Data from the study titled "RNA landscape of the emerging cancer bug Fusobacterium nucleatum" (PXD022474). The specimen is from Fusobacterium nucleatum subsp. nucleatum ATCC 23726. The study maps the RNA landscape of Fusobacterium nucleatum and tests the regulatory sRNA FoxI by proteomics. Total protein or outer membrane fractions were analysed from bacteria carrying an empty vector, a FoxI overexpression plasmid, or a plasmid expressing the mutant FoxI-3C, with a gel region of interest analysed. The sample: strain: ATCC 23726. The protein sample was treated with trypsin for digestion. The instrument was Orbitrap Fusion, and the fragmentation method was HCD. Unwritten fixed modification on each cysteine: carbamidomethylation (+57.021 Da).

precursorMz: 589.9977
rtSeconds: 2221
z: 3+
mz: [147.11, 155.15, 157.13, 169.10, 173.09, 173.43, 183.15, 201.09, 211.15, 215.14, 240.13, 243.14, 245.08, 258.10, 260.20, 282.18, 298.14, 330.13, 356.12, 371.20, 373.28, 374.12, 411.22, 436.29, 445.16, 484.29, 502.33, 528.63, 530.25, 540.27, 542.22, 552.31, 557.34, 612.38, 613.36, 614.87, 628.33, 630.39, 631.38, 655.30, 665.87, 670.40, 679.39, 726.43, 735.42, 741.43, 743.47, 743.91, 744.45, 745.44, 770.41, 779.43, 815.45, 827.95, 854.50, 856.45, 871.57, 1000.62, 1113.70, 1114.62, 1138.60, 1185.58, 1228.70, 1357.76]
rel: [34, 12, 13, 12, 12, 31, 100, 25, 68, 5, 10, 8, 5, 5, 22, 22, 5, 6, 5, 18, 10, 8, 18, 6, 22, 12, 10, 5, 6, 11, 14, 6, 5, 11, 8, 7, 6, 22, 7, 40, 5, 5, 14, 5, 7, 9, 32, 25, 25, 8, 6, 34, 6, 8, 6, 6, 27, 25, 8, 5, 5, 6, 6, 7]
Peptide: (+26.02)-LAAEEDIEKIQELLK [85%]
Error: +2.6 ppm | Matched intensity: 72% | Bonds covered: 13 of 14 | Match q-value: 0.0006 | Precursor neutral mass: 1766.971 Da
Marked peaks:
m/z 147.11: y1
m/z 173.09: internal AE-CO
m/z 183.15: a2
m/z 201.09: internal AE
m/z 211.15: b2
m/z 243.14: internal IE
m/z 245.08: internal ED
m/z 260.20: y2
m/z 282.18: b3
m/z 330.13: internal AEE
m/z 373.28: y3
m/z 374.12: internal EED
m/z 411.22: b4
m/z 436.29: y7++
m/z 445.16: internal AEED
m/z 502.33: y4
m/z 540.27: b5
m/z 557.34: y9++
m/z 612.38: y5-H2O
m/z 613.36: y5-NH3
m/z 614.87: y10++
m/z 630.39: y5
m/z 655.30: b6
m/z 679.39: y11++
m/z 726.43: y6-NH3
m/z 743.47: y6
m/z 743.91: y12++
m/z 770.41: y13-H2O++
m/z 779.43: y13++
m/z 871.57: y7
m/z 1000.62: y8
m/z 1113.70: y9
m/z 1138.60: b10
m/z 1228.70: y10
m/z 1357.76: y11